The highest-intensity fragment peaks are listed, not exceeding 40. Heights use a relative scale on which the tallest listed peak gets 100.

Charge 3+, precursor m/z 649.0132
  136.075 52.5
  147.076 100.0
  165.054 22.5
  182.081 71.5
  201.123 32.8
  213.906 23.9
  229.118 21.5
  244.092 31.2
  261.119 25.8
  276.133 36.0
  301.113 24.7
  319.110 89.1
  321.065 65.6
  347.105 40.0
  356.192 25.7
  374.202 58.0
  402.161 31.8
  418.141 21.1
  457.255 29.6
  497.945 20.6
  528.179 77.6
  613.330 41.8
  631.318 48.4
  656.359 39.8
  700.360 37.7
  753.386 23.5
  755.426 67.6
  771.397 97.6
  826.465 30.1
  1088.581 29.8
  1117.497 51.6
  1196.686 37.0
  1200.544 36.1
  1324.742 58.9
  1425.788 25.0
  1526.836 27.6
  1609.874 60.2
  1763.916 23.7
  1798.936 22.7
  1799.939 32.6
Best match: VEKGELVAKEIQTTTGNQ (99%)
Theoretical neutral mass: 1944.0164 Da | Error: +0.7 ppm | Intensity explained: 40% | Bonds covered: 10 of 17 | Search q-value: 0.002 | Source protein: Retinol dehydrogenase 11 (RDH11, Q8TC12) | Protein positions: 75-92 | Measured neutral mass: 1944.018 Da | Order taken from the database: V1-E2, K3-L6, K9-I11, T15-G16
Interpreted peaks: 147.076 y1 +Q; 261.119 y2 +N; 229.118 b2 +VE; 656.359 b6; 755.426 b7 +V; 826.465 b8 +A; 1196.686 b11 +KEI; 1324.742 b12 +Q; 1425.788 b13 +T; 1526.836 b14 +T; 1798.936 b17 +TGN; 244.092 y2-NH3; 301.113 y3-NH3; 402.161 y4-NH3; 1609.874 b15-H2O; 201.123 a2; 1799.939 b17 M+1

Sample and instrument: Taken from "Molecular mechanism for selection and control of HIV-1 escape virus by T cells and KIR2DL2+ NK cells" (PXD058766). Species in the dataset: Homo sapiens and Human immunodeficiency virus 1. Recorded for this sample: strain: CD4.221-C*12:02; material: B lymphoblastoid cells; treatment: HIV-1 NL4-3 infection; genotype: virus wild type; time: 3 days post infection; extract: HLA class I peptides (W6/32 immunoprecipitation); fraction: even fraction pool. Was there a digestion step? No, the peptides were measured without protease treatment. Spectrometer: Q Exactive HF.